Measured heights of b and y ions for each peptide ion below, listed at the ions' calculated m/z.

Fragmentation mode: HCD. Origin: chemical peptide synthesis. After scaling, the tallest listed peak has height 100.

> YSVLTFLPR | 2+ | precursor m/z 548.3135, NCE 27
175.119	2	y1
251.103	29	b2
272.172	15	y2
317.190	2	y5²⁺
350.171	19	b3
373.732	2	y6²⁺
385.256	13	y3
423.266	2	y7²⁺
463.255	4	b4
466.782	1	y8²⁺
532.324	38	y4
564.303	2	b5
633.372	100	y5
711.371	1	b6
746.456	82	y6
824.455	1	b7
845.524	40	y7
932.556	23	y8

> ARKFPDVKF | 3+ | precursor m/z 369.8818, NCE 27
166.086	80	y1
228.146	12	b2
252.158	55	b4²⁺
294.181	41	y2
300.684	16	b5²⁺
303.168	96	y5²⁺
356.240	71	b3
358.198	63	b6²⁺
376.703	5	y6²⁺
393.250	28	y3
407.732	22	b7²⁺
471.780	39	b8²⁺
503.309	53	b4
508.277	33	y4
605.329	58	y5
715.389	100	b6
814.457	33	b7

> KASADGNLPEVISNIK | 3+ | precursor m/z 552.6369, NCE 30
147.113	33	y1
200.139	6	b2
260.197	6	y2
358.208	9	b4
374.240	5	y3
450.263	100	y8²⁺
461.272	27	y4
530.257	13	b6
574.356	36	y5
644.300	96	b7
673.424	44	y6
757.384	59	b8
802.467	39	y7
899.520	80	y8
983.479	12	b10

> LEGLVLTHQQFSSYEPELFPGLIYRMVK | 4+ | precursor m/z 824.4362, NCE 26
147.113	7	y1
243.134	100	b2
246.181	2	y2
300.155	55	b3
377.222	1	y3
413.239	19	b4
461.781	1	y7²⁺
512.308	13	b5
521.630	15	y13³⁺
538.818	40	y9²⁺
560.311	9	b10²⁺
612.352	13	y10²⁺
625.392	4	b6
633.846	5	b11²⁺
668.894	7	y11²⁺
677.362	4	b12²⁺
696.386	6	y5
720.878	3	b13²⁺
733.415	4	y12²⁺
781.942	76	y13²⁺
802.409	3	b14²⁺
809.470	7	y6
811.415	3	y20³⁺
846.463	13	y14²⁺
857.102	5	y21³⁺
866.931	4	b15²⁺
890.784	9	y22³⁺
915.457	4	b16²⁺
927.995	8	y15²⁺
928.479	28	y23³⁺
961.502	29	y24³⁺
971.511	11	y16²⁺
973.508	2	b25³⁺
979.576	4	y8
979.978	4	b17²⁺
999.197	3	y25³⁺
1015.027	15	y17²⁺
1018.204	48	y26³⁺
1036.520	3	b18²⁺
1061.218	9	y27³⁺
1076.629	40	y9
1088.561	6	y18²⁺
1119.616	4	b10
1152.590	3	y19²⁺
1216.620	3	y20²⁺
1223.697	7	y10
1266.684	3	b11
1562.876	5	y13
1732.854	2	b15

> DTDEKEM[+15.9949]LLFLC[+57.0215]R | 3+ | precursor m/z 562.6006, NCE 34
175.119	16	y1
217.082	28	b2
224.620	2	y3²⁺
298.155	6	y4²⁺
332.109	3	b3
335.150	19	y2
354.697	1	y5²⁺
359.648	1	b6²⁺
433.166	10	b7²⁺
448.234	42	y3
461.151	3	b4
489.708	2	b8²⁺
589.246	1	b5
595.302	100	y4
613.325	9	y9²⁺
677.846	5	y10²⁺
708.386	22	y5
718.289	5	b6
735.360	15	y11²⁺
785.884	1	y12²⁺
821.470	7	y6
865.324	11	b7
968.506	2	y7
978.408	8	b8
1091.493	1	b9
1097.548	2	y8

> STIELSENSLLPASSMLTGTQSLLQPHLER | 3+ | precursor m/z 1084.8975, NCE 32
175.119	10	y1
189.087	11	b2
302.171	10	b3
304.162	9	y2
417.246	7	y3
431.214	33	b4
544.298	8	b5
554.305	4	y4
631.330	3	b6
651.357	100	y5
740.399	3	y13²⁺
760.372	1	b7
779.416	27	y6
796.941	1	y14²⁺
862.462	1	y15²⁺
874.415	3	b8
892.500	17	y7
905.978	2	y16²⁺
949.494	5	y17²⁺
961.447	5	b9
1005.584	9	y8
1033.539	49	y19²⁺
1074.531	1	b10
1090.081	13	y20²⁺
1092.616	18	y9
1146.623	3	y21²⁺
1187.615	3	b11
1190.139	3	y22²⁺
1220.675	12	y10
1247.160	2	y23²⁺
1311.681	2	y24²⁺
1321.722	8	y11
1355.197	5	y25²⁺
1355.705	6	b13
1378.744	28	y12
1411.740	1	y26²⁺
1479.791	26	y13
1592.875	12	y14
1723.916	5	y15
1810.948	5	y16
1897.980	4	y17
1969.017	2	y18

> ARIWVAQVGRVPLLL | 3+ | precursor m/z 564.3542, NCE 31
132.102	36	y1
245.186	16	y2
349.211	4	b6²⁺
413.240	4	b7²⁺
527.309	5	b4
569.336	10	b10²⁺
618.870	12	b11²⁺
626.377	10	b5
667.396	4	b12²⁺
697.414	8	b6
723.938	100	b13²⁺
767.514	21	y7
780.480	55	b14²⁺
825.473	7	b7
866.582	7	y8
994.641	3	y9

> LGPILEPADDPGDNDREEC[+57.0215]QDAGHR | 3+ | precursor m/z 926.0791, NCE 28
175.119	3	y1
268.166	7	b3
381.250	11	b4
440.236	8	y4
494.334	7	b5
623.376	12	b6
743.808	6	y12²⁺
878.359	68	y15²⁺
935.872	10	y16²⁺
1028.904	3	y18²⁺
1077.431	100	y19²⁺
1141.952	32	y20²⁺
1198.494	31	y21²⁺
1255.036	2	y22²⁺

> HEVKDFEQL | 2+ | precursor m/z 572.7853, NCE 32
132.102	19	y1
260.160	25	y2
267.109	100	b2
366.177	56	b3
378.687	16	b6²⁺
389.203	6	y3
443.209	24	b7²⁺
494.272	11	b4
507.238	60	b8²⁺
609.299	31	b5
756.367	22	b6
779.393	14	y6
878.462	28	y7
885.410	59	b7
1007.504	16	y8
1013.469	9	b8

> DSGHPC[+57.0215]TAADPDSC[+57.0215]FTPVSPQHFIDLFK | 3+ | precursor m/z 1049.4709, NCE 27
147.113	15	y1
294.181	17	y2
397.147	64	b4
407.265	21	y3
506.693	3	b10²⁺
522.292	16	y4
572.811	17	y9²⁺
612.733	7	b12²⁺
616.327	22	y10²⁺
635.376	7	y5
654.230	5	b6
656.249	10	b13²⁺
714.388	78	y12²⁺
736.264	14	b14²⁺
755.278	5	b7
764.912	22	y13²⁺
782.445	7	y6
809.798	11	b15²⁺
826.315	5	b8
838.446	4	y14²⁺
860.322	43	b16²⁺
897.352	17	b9
919.504	8	y7
961.977	14	y16²⁺
1012.379	100	b10
1019.491	5	y17²⁺
1068.017	55	y18²⁺
1144.615	43	y9
1182.984	4	b22²⁺
1224.459	15	b12
1231.647	28	y10
1256.518	5	b23²⁺
1311.491	11	b13
1313.060	4	b24²⁺
1330.715	10	y11
1370.574	16	b25²⁺
1375.633	51	y24²⁺
1427.116	9	b26²⁺
1427.768	92	y12
1471.521	6	b14
1500.650	7	b27²⁺
1528.816	15	y13
1618.590	6	b15
1675.884	3	y14
1719.637	15	b16

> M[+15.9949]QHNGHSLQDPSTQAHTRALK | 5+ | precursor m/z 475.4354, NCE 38
147.113	96	y1
260.197	18	y2
270.110	10	b7³⁺
276.101	26	b2
331.234	11	y3
361.145	49	b6²⁺
363.224	40	y6²⁺
398.743	40	y7²⁺
403.895	12	y11³⁺
404.661	100	b7²⁺
413.160	14	b3
461.203	37	b8²⁺
462.772	15	y8²⁺
513.296	53	y9²⁺
525.233	31	b9²⁺
527.203	21	b4
556.812	48	y10²⁺
582.746	99	b10²⁺
584.225	16	b5
588.383	78	y5
605.339	36	y11²⁺
721.283	20	b6
725.442	75	y6
796.479	83	y7
924.537	16	y8

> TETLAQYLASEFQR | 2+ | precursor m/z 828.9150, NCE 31
175.119	20	y1
231.098	55	b2
303.178	5	y2
332.145	57	b3
445.229	12	b4
450.246	20	y3
516.266	14	b5
579.289	16	y4
644.325	13	b6
666.321	53	y5
737.358	90	y6
807.388	9	b7
850.442	84	y7
920.472	5	b8
1013.505	100	y8
1141.564	95	y9
1212.601	78	y10
1325.685	18	y11
1426.733	17	y12

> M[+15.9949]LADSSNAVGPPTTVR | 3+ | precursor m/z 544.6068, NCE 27
175.119	9	y1
261.127	6	b2
274.187	5	y2
287.171	4	y5²⁺
332.164	4	b3
335.698	70	y6²⁺
364.208	7	y7²⁺
447.191	6	b4
476.283	4	y4
534.223	7	b5
573.336	38	y5
621.255	3	b6
670.388	54	y6
727.410	100	y7
735.298	31	b7
806.335	69	b8
826.478	12	y8
897.515	3	y9
905.403	5	b9
962.425	8	b10